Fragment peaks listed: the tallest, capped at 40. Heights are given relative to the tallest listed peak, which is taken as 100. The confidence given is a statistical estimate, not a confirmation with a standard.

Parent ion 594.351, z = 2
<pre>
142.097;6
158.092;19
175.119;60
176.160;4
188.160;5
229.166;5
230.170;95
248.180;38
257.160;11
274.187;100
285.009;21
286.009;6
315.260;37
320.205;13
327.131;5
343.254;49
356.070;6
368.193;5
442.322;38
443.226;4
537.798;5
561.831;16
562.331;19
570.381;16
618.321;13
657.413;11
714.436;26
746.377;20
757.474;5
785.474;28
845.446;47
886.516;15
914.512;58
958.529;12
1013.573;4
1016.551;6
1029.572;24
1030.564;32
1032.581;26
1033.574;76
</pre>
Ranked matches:
* [TMT6plex]-LVQSGAEVR (99%)
Theoretical neutral mass: 1186.6873 Da
Share of listed intensity explained: 66%
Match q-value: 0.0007
Protein's organism: Homo sapiens
Measured neutral mass: 1186.687 Da
Stretches of unproven order: none
Fragment ions:
<pre>
142.097;6 unassigned
158.092;19 y1-17
175.119;60 y1
176.160;4 unassigned
188.160;5 unassigned
229.166;5 unassigned
230.170;95 cleaved tag
248.180;38 unassigned
257.160;11 y2-17
274.187;100 y2
285.009;21 unassigned
286.009;6 unassigned
315.260;37 a1
320.205;13 unassigned
327.131;5 unassigned
343.254;49 b1
356.070;6 unassigned
368.193;5 unassigned
442.322;38 b2
443.226;4 unassigned
537.798;5 unassigned
561.831;16 unassigned
562.331;19 unassigned
570.381;16 b3
618.321;13 y6
657.413;11 b4
714.436;26 b5
746.377;20 y7
757.474;5 a6
785.474;28 b6
845.446;47 y8
886.516;15 a7
914.512;58 b7
958.529;12 unassigned
1013.573;4 b8
1016.551;6 unassigned
1029.572;24 unassigned
1030.564;32 unassigned
1032.581;26 unassigned
1033.574;76 unassigned
</pre>

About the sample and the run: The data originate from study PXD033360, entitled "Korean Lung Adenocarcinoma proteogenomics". Sample organism: Homo sapiens. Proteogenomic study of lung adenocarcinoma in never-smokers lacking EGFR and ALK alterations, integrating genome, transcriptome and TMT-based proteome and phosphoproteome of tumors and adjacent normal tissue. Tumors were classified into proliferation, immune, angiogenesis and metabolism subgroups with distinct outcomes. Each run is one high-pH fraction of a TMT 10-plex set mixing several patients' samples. Sample conditions: material: lung tissue; clinical group: never-smoker lung adenocarcinoma without EGFR or ALK alteration; extract: tryptic peptides, high-pH reversed-phase fraction, global proteome; fraction: 18. The peptides come from proteins digested with trypsin. Data were collected with HCD fragmentation on Q Exactive.